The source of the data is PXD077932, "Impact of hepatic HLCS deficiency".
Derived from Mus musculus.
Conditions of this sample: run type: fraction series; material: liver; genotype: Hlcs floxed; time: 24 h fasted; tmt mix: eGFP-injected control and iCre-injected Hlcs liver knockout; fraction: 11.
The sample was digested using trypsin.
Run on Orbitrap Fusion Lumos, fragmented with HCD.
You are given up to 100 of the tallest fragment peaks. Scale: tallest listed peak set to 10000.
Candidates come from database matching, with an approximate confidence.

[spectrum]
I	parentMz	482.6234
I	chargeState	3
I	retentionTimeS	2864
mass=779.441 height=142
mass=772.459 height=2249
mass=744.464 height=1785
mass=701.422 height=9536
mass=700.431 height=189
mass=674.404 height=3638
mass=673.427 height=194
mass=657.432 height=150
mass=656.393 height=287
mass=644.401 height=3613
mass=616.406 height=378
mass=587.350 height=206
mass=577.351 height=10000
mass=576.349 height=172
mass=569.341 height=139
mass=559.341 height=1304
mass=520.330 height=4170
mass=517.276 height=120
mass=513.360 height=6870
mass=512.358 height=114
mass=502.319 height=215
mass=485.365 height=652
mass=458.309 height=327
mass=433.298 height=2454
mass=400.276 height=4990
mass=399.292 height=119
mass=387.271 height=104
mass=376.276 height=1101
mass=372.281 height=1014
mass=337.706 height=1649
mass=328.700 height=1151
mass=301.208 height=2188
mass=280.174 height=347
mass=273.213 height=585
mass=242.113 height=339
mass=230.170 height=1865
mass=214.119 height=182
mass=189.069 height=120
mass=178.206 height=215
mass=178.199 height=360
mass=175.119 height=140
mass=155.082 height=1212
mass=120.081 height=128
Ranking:
1. (tmt)-AVIMGAPGSGK(tmt) - high
Modifications: a TMT 6/10/11-plex tag on the N-terminus and a TMT 6/10/11-plex tag on K11
Formula: C58[13C]8H114N14[15N]2O17S
Intensity explained: 96%
Bond coverage: 10 of 10
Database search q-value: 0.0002
Species: Mus musculus
Residues whose order the peaks leave open: none
Peaks accounted for:
155.08 int(PG)
189.07 int(MG)
230.17 cleaved tag
242.11 int(PGS)
273.21 a1
280.17 y4-H2O(2+)
301.21 b1
328.70 y5-H2O(2+)
337.71 y5(2+)
372.28 a2
376.28 y1
400.28 b2
433.30 y2
485.37 a3
502.32 y3-H2O
513.36 b3
520.33 y3
559.34 y4-H2O
577.35 y4
616.41 a4
644.40 b4
656.39 y5-H2O
673.43 a5
674.40 y5
701.42 b5
744.46 a6
772.46 b6